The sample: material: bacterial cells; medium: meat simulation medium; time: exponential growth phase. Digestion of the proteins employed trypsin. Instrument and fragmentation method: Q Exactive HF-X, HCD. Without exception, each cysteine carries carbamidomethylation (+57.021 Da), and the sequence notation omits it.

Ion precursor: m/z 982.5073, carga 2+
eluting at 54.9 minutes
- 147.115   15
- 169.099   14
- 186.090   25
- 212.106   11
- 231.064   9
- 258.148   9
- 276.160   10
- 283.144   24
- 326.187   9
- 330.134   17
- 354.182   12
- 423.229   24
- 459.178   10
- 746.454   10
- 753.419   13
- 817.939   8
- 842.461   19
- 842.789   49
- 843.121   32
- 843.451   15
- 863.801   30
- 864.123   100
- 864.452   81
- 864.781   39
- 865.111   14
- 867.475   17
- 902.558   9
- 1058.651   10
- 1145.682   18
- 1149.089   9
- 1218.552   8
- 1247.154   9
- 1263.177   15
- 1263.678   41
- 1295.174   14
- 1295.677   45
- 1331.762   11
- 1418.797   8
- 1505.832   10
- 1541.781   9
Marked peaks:
ion	m/z
y(1)	147.115
y(2)	276.160
y(3)	423.229
y(6)	746.454
y(7)	902.558
y(9)	1058.651
y(10)	1145.682
y(11)	1331.762
y(12)	1418.797
y(13)	1505.832
y(13)^2	753.419
y(14)^2	817.939
y(15)^2	867.475
b(2)	231.064
b(3)	330.134
b(4)	459.178
b(11)	1218.552
b(14)	1541.781
y(2)-H2O	258.148
Sequence: DDVESSWSGVRPLIFEK 99%
Mods: none
Molecular formula: C88H134N22O29
Calculated mass: 1962.9687 Da
Intensity explained: 27%
Cleavages seen: 12 of 16
Neutral mass: 1963.000 Da